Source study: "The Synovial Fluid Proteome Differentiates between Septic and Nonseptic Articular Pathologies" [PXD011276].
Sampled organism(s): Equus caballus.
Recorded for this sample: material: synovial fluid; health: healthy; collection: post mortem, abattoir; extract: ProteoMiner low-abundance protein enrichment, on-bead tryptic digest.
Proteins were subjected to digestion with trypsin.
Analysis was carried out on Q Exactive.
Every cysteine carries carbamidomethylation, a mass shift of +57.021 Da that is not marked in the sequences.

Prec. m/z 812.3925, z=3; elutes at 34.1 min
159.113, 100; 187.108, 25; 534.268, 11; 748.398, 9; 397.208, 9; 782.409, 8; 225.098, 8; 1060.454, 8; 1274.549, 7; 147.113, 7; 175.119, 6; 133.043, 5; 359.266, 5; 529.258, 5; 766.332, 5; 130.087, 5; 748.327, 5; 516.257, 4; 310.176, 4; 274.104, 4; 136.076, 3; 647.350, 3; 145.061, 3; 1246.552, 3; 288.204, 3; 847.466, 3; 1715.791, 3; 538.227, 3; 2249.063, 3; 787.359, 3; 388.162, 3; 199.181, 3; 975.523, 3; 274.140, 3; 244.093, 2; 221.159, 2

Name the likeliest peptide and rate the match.
SVSGESGERLEDVDQVTLHSYK (99%)

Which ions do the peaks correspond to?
{"147.11": "y1+", "310.18": "y2+", "397.21": "y3+", "534.27": "y4+", "647.35": "y5+", "748.40": "y6+", "847.47": "y7+", "975.52": "y8+", "2249.06": "y20+", "187.11": "b2+", "274.14": "b3+", "1246.55": "b12+", "130.09": "y1-NH3+", "516.26": "y4-H2O+", "159.11": "a2+", "145.06": "int SG", "225.10": "int HS", "244.09": "int DQ", "274.10": "int SGE", "388.16": "int HSY", "136.08": "immonium Y"}

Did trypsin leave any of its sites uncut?
n = 1; after R9.

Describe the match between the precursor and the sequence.
Since the calculated m/z is 812.3943, the error works out to -2.3 ppm.

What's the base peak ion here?
Peak at m/z 159.113, assigned a2+: the first 2 residues (SV), charge 1+, minus CO.